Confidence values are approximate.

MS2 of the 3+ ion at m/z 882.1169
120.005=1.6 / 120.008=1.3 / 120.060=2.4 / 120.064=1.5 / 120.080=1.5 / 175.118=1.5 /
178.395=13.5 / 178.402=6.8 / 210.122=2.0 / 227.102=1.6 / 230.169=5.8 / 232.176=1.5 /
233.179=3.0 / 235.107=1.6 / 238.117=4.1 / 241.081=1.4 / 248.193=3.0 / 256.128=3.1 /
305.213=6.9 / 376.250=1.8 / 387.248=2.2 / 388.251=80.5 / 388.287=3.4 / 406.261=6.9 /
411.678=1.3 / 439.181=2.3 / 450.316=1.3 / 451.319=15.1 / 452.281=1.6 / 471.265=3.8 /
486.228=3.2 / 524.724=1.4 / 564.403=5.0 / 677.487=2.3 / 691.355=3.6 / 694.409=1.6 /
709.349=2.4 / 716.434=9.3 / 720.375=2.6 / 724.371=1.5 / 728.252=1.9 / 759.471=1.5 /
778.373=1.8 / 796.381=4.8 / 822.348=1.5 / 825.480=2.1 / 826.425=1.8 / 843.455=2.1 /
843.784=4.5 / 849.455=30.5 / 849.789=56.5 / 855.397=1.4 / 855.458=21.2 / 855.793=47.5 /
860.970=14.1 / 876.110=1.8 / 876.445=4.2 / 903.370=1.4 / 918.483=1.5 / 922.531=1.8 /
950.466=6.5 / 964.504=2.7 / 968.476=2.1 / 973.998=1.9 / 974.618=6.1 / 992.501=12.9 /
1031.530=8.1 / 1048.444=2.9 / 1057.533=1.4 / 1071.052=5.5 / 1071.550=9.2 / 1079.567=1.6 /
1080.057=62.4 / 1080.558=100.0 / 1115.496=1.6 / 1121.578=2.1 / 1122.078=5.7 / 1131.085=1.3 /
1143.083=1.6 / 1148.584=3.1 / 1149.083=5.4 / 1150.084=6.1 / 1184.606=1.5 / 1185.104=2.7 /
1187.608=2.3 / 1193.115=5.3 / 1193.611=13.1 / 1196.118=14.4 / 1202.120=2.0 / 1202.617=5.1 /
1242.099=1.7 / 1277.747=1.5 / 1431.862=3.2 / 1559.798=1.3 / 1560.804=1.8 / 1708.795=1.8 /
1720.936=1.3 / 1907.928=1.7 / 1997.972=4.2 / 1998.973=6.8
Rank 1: [+304.2071]-T[+79.9663]PPEDC[+57.0215]EGPFRPAEILK[+304.2071] - 0.99
Modifications: a TMTpro tag on the N-terminus, phosphorylation on T1, carbamidomethylation on C6 and a TMTpro tag on K17
Chemical formula: C102[13C]14H185N24[15N]4O37PS
Intensity explained: 48%
Bonds covered: 9 of 16
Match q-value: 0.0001
From protein: Nuclear pore complex protein Nup153 (NUP153, P49790)
Location: 588-604
Species: Homo sapiens
Residues the ladder does not order: P3-E4, C6-E7, G8-R11, P12-E14
Peak assignments: 451.32 = y1 | 564.40 = y2 | 677.49 = y3 | 974.62 = y6 | 1431.86 = y10 | 716.43 = y10++ | 1720.94 = y12 | 860.97 = y12++ | 918.48 = y13++ | 1031.53 = y15++ | 1080.06 = y16++ | 720.38 = y16+++ | 486.23 = b1 | 974.00 = y14-H2O++ | 1071.05 = y16-H2O++ | 1071.55 = y16-NH3++ | 826.43 = b5-H3PO4 | 1115.50 = b7-H3PO4 | 849.46 = prec-H3PO4+++ | 876.11 = prec-H2O+++ | 876.45 = prec-NH3+++ | 439.18 = PPED internal | 728.25 = PPEDC[+57.0215]E internal | 120.08 = imm F | 305.21 = whole tag | 849.79 = prec-H3PO4+++ M+1 | 1080.56 = y16++ M+1

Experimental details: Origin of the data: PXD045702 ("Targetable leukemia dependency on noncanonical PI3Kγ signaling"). The material is from Homo sapiens. Experimental condition: extract: phosphopeptide enrichment (Fe-NTA). The digestion used trypsin. Fragment spectra were generated by HCD and measured on Orbitrap Fusion Lumos.